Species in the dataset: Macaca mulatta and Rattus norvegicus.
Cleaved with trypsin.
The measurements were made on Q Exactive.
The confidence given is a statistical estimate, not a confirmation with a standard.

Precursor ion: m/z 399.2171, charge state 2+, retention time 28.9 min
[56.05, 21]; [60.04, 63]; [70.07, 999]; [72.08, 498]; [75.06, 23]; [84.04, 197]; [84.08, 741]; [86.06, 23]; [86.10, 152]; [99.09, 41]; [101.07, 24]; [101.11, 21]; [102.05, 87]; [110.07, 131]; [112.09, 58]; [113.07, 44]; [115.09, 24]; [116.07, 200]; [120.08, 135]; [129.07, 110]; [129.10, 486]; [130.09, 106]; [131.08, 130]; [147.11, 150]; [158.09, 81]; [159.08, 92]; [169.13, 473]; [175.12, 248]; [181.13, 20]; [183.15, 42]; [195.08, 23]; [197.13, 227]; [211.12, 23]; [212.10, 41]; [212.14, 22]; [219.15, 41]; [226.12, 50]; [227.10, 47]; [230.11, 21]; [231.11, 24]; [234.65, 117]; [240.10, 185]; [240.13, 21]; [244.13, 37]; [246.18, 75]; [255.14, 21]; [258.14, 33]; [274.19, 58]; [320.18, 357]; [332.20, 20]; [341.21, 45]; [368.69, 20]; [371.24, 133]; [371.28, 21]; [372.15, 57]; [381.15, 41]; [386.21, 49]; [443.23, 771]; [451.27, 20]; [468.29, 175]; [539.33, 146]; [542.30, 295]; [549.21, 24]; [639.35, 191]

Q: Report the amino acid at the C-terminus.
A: Arginine (R)

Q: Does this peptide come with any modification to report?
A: No modifications to list.

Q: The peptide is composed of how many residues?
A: 9 residues.

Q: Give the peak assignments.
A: imm(P) (70.07), y(5) (443.23), imm(V) (72.08), int. PV-28 (169.13), y(7)^2+ (320.18), y(6) (542.30), y(1) (175.12), int. PV (197.13), y(7) (639.35), a(2) (131.08), b(2) (159.08), y(1)-17 (158.09), imm(S) (60.04), imm(R-17) (112.09), y(4) (386.21), int. GGP (212.10), y(2)-17 (255.14)

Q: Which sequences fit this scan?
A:
  ASPVGGGPR	almost certain, 99%

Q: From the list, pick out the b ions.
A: b2.